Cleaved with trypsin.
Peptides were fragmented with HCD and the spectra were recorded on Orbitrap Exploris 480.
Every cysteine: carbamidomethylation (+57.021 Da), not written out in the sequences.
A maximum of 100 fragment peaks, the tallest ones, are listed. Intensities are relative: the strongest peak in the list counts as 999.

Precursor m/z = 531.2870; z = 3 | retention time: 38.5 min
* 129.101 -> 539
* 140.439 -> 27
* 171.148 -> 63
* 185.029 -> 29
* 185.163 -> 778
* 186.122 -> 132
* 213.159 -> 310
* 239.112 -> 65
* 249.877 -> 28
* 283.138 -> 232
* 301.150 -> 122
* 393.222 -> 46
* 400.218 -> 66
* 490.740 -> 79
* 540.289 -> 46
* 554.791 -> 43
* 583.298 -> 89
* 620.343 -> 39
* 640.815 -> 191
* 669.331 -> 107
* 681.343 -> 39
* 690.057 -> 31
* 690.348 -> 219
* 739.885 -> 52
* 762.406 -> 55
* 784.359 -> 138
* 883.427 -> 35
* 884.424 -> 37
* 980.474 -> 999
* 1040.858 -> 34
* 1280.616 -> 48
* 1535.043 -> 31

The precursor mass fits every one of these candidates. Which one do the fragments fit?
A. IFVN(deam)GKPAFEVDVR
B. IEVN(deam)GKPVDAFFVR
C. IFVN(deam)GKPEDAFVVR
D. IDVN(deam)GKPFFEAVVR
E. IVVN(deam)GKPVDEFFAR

E (IVVN(deam)GKPVDEFFAR). In terms of matched b and y ions, the counts are 1 for A, 1 for B, 1 for C, 1 for D and 14 for E.

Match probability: 0.99
Fragment matches: 980.474 y8 | 185.163 a2 | 213.159 b2 | 690.348 y12^2 | 640.815 y11^2 | 784.359 y6 | 186.122 int GK | 301.150 int N(deam)GK | 669.331 y5 | 583.298 y10^2 | 490.740 y8^2 | 400.218 int VN(deam)GK | 739.885 y13^2 | 1280.616 y11 | 540.289 y4 | 393.222 y3 | 554.791 y9^2 | 681.343 y12-H2O^2 | 884.424 y7 iso1 | 883.427 y7